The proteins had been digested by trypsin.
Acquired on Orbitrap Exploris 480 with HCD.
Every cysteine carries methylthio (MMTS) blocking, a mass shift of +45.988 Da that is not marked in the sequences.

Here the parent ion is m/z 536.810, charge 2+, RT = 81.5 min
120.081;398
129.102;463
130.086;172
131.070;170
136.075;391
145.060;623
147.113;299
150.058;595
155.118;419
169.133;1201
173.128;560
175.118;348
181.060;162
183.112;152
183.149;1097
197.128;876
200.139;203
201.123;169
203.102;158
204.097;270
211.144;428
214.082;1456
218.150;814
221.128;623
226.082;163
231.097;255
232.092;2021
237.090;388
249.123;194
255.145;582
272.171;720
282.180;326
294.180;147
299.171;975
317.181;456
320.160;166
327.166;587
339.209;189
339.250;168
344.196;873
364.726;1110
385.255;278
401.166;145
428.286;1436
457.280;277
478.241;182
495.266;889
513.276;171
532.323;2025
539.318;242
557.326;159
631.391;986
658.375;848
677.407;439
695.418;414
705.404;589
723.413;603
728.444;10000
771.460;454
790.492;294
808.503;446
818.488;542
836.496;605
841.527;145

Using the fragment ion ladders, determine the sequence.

A precursor at m/z 536.810 with charge 2+ means a neutral mass of 1071.605 Da.

y ladder, read from the C-terminal end, beginning with water plus a proton (19.018):
y1 175.118: +156.100 = R
y2 272.171: +97.053 = P
y3 385.255: +113.084 = L/I
y4 532.323: +147.068 = F
y5 631.391: +99.068 = V
y6 728.444: +97.053 = P
y7 841.527: +113.083 = L/I
MH+ - last y ion: 231.09 = a gap (residues unknown)

b ladder (N-terminus first), start = proton (1.007):
b2 145.060: +144.053 = a gap that fits G + S (order open)
b3 232.092: +87.032 = S

These steps get as far as (144.053 Da)SLPVFLPR, leaving the gaps open. L stands for leucine or isoleucine, which have the same mass.

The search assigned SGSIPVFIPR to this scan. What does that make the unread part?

The gap of 144.053 is SG, calculated 144.053.
Total: 1071.608 Da calculated, 1071.605 Da from the precursor.

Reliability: 99%
Fragment annotation:
120.08,imm. F
145.06,b2+
169.13,internal PV-CO
173.13,internal SI-CO
175.12,y1+
183.11,internal SI-H2O
183.15,internal IP-CO
197.13,internal PV
201.12,internal SI
204.10,a3+
211.14,internal IP
214.08,b3-H2O+
232.09,b3+
255.15,y2-NH3+
272.17,y2+
327.17,b4-H2O+
344.20,internal PVF
364.73,y6++
385.26,y3+
457.28,internal IPVF
532.32,y4+
631.39,y5+
728.44,y6+
841.53,y7+
Probably co-isolated: ENLRPILLTEPIAK (3+, m/z 536.32): y1+ 147.11, y2+ 218.15, y4+ 428.29, b4+ 513.28, y5+ 557.33, y6+ 658.38, b6+ 723.41, y7+ 771.46, b7+ 836.50